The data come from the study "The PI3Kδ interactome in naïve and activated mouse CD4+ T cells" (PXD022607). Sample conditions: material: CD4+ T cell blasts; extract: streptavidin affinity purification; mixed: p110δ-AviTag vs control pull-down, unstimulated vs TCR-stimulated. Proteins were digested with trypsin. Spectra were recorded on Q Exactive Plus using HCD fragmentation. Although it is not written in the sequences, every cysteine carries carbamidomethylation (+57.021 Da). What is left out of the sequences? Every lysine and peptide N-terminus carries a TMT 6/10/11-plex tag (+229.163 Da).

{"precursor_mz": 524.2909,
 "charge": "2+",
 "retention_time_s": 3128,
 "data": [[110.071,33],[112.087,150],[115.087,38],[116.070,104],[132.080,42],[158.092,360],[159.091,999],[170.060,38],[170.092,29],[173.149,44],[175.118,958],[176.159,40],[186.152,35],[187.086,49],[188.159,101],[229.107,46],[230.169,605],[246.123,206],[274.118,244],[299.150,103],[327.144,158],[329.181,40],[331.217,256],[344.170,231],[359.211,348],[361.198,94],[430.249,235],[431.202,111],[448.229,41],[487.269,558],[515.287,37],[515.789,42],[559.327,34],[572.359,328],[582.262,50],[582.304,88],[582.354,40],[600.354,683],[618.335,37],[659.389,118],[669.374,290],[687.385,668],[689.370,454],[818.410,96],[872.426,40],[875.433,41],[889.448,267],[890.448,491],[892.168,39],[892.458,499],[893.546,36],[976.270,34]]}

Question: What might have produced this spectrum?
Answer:
- EAGLSWR: 0.99

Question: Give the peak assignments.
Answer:
  112.087 Imm-R-NH3
  158.092 y1-NH3
  159.091 Imm-W
  175.118 y1
  230.169 intact tag
  246.123 internal-SW-CO
  274.118 internal-SW
  329.181 internal-AGLS
  331.217 a1
  344.170 y2-NH3
  359.211 b1
  361.198 y2
  430.249 b2
  431.202 y3-NH3
  448.229 y3
  487.269 b3
  515.287 prec-H2O 2+
  515.789 prec-H2O 2+ M+1
  572.359 a4
  600.354 b4
  618.335 y5
  659.389 a5
  669.374 b5-H2O
  687.385 b5
  689.370 y6

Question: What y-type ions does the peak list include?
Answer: y1, y2, y3, y5 and y6.

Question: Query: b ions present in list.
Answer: b1, b2, b3, b4 and b5.